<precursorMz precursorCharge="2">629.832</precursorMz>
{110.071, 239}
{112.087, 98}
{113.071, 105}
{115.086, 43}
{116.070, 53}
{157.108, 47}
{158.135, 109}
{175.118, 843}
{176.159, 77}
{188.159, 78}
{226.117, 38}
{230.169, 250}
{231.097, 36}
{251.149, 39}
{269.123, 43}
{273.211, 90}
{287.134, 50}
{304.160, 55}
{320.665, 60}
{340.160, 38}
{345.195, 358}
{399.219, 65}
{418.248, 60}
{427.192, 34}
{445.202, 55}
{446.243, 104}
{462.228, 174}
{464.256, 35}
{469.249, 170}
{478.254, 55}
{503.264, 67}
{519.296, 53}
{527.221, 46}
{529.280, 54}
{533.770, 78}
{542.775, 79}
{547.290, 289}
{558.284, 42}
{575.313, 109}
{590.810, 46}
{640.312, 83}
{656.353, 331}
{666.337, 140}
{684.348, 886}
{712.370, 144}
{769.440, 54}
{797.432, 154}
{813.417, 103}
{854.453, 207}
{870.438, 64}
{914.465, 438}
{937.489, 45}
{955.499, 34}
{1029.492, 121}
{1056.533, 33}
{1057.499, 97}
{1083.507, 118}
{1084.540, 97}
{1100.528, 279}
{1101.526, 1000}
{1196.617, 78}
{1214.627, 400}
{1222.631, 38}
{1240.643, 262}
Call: [+229.1629]-DTTHIGTER
ID confidence: 0.99
PTMs: a TMT 6/10/11-plex tag on the N-terminus
Formula: C49[13C]4H88N15[15N]O19
Backbone bonds with an ion: 8 of 8
Observed mass: 1257.649 Da
Order taken from the database: none
Peak labels: b4 = 684.348 | y1 = 175.118 | y8 = 914.465 | b1 = 345.195 | a4 = 656.353 | b3 = 547.290 | cleaved tag = 230.169 | immonium H = 110.071 | b6 = 854.453 | y4 = 462.228 | b7-H2O 2+ = 469.249 | b5 = 797.432 | y6 = 712.370 | b4-H2O = 666.337 | y5 = 575.313 | b2 = 446.243 | y7 = 813.417 | immonium R-NH3 = 112.087 | b8 = 1084.540 | b8 2+ = 542.775 | b8-H2O 2+ = 533.770 | b5 2+ = 399.219 | a2 = 418.248 | y2 = 304.160 | y4-NH3 = 445.202 | b7 2+ = 478.254 | b3-H2O = 529.280 | a5 = 769.440 | a3 = 519.296 | y2-NH3 = 287.134 | y1-H2O = 157.108 | b7-H2O = 937.489 | y5-NH3 = 558.284 | internal HI = 251.149 | internal TTH = 340.160 | internal TE = 231.097 | b7 = 955.499

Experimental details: The sample was sourced from Nematostella vectensis. Conditions of this sample: material: decellularized mesoglea (extracellular matrix). For digestion, trypsin was used. Spectrometer: Q Exactive.